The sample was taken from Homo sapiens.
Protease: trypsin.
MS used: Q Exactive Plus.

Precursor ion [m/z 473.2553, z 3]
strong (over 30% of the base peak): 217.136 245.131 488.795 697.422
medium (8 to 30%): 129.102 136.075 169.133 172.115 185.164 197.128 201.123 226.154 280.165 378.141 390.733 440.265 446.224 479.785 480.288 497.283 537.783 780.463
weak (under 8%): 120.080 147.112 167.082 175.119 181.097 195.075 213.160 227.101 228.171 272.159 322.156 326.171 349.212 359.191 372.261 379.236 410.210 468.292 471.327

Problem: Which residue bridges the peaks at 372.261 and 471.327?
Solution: Observed 99.066, residue mass 99.068, matched to valine (V).

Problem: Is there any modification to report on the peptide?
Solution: Yes. Mods: phosphorylation on T6.

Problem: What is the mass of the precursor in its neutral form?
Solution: 1416.744 Da, the result of (m/z minus 1.00728) times 3.

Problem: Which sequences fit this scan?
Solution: MLVPVT[Phospho]PEVKPK
Probability: 0.99

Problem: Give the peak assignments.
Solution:
y1-H2O	129.102
y1	147.112
internal VP-CO	169.133
internal LV-CO	185.164
internal VP	197.128
internal LV	213.160
a2	217.136
y2-H2O	226.154
internal PE	227.101
internal VK	228.171
b2	245.131
internal PEV	326.171
y6²⁺	349.212
y3	372.261
internal PVT[Phospho]	378.141
y7-H3PO4²⁺	390.733
y8-H3PO4²⁺	440.265
y4	471.327
y9-H3PO4²⁺	488.795
y9²⁺	537.783
y6	697.422
y7-H3PO4	780.463

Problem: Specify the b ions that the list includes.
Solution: b2.